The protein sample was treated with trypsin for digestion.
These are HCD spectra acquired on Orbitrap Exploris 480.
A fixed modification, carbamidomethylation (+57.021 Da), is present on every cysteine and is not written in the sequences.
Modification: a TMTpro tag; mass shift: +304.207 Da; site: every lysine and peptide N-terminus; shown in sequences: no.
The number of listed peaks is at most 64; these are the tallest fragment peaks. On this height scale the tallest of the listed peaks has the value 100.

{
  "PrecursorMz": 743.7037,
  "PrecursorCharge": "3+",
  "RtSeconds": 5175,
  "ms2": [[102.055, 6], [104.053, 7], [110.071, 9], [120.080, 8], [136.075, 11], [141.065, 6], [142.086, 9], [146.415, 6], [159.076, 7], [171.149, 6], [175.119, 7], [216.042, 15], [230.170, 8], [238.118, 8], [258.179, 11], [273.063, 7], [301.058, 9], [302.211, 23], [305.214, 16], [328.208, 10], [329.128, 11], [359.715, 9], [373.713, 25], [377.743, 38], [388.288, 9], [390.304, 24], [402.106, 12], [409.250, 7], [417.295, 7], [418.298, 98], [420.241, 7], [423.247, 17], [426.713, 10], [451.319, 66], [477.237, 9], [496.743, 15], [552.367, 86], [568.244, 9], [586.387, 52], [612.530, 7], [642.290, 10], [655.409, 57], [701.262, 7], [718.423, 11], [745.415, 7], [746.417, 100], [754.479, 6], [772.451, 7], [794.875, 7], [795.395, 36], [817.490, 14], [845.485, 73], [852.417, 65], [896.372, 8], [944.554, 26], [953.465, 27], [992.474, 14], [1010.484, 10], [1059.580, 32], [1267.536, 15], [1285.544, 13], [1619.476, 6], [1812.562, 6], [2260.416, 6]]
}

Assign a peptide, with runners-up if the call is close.
#1 LPACVVDCGTGY[Phospho]TK - 0.99

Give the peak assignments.
136.075: imm. Y | 141.065: GT-H2O internal | 159.076: GT internal | 216.042: imm. Y(ph) | 273.063: GY[Phospho]-CO internal | 301.058: GY[Phospho] internal | 305.214: whole tag | 329.128: PAC internal | 390.304: a1 | 402.106: TGY[Phospho] internal | 418.298: b1 | 426.713: y4++ | 451.319: y1 | 477.237: y5++ | 496.743: y6-H2O++ | 552.367: y2 | 586.387: b3 | 642.290: PACVVD internal | 718.423: a4 | 746.417: b4 | 795.395: y3 | 817.490: a5 | 845.485: b5 | 852.417: y4 | 944.554: b6 | 953.465: y5 | 992.474: y6-H2O | 1010.484: y6 | 1059.580: b7 | 1267.536: y8-H2O | 1285.544: y8